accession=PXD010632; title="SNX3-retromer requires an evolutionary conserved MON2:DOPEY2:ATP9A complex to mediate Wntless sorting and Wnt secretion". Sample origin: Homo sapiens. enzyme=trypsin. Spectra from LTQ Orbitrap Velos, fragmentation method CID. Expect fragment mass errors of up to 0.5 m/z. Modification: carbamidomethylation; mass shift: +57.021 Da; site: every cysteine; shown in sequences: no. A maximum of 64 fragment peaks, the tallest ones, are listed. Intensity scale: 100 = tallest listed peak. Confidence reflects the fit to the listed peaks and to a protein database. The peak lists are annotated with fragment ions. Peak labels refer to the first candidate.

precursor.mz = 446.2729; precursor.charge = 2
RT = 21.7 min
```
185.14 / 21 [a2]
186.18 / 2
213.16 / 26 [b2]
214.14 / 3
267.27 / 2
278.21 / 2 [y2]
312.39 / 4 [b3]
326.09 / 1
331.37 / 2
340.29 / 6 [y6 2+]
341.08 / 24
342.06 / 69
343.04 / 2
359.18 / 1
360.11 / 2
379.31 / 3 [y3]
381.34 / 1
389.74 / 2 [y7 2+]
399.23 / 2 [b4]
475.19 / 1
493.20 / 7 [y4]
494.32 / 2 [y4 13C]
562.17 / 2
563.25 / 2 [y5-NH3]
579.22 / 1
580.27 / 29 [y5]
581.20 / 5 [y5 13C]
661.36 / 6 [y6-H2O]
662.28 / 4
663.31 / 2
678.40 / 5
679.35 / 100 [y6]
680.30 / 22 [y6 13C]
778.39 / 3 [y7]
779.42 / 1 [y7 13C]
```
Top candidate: IVVSNTPR(+6.02)
Match confidence: 99%
Modifications: a heavy SILAC label on R8; Monoisotopic mass: 890.5281 Da; Explained intensity: 66%; Cleavages seen: 6 of 7; Protein match: Stalled ribosome sensor GCN1 (GCN1, Q92616); Location: 1910-1917; Protein's organism: Homo sapiens; Neutral mass: 890.531 Da; Order not fixed by the main ion series: P7-R8